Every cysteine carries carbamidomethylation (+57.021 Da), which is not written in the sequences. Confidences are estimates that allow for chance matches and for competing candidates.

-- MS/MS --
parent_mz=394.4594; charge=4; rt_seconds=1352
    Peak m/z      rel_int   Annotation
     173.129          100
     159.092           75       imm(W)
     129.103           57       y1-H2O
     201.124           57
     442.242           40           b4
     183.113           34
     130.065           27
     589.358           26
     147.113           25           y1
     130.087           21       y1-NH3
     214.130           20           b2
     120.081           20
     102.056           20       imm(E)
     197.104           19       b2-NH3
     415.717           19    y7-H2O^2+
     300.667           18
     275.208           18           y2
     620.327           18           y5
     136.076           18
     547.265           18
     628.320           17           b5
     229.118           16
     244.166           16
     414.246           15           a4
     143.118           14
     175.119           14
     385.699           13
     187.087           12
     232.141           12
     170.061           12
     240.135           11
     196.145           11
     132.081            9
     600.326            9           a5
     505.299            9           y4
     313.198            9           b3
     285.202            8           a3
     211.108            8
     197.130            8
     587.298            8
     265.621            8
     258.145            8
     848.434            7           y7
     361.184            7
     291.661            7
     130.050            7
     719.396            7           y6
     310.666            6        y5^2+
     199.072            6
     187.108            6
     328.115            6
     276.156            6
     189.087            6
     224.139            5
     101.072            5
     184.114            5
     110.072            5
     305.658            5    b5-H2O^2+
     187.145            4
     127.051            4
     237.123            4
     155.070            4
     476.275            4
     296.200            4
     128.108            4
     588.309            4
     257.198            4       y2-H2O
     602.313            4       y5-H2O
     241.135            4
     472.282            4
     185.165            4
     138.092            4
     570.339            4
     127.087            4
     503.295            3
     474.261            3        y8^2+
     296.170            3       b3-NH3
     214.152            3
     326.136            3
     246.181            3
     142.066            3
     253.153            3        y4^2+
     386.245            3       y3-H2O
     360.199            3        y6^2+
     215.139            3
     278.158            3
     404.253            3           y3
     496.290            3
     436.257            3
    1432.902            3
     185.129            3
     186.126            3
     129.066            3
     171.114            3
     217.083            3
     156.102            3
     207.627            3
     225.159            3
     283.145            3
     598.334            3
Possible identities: {"GRVEWVEVDTEKK": "99%"}
Modifications: none
Formula: C69H111N19O23
Calculated mass: 1573.8100 Da
Intensity explained: 40%

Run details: The proteins underwent trypsin digestion. Run on Q Exactive HF, fragmented with HCD.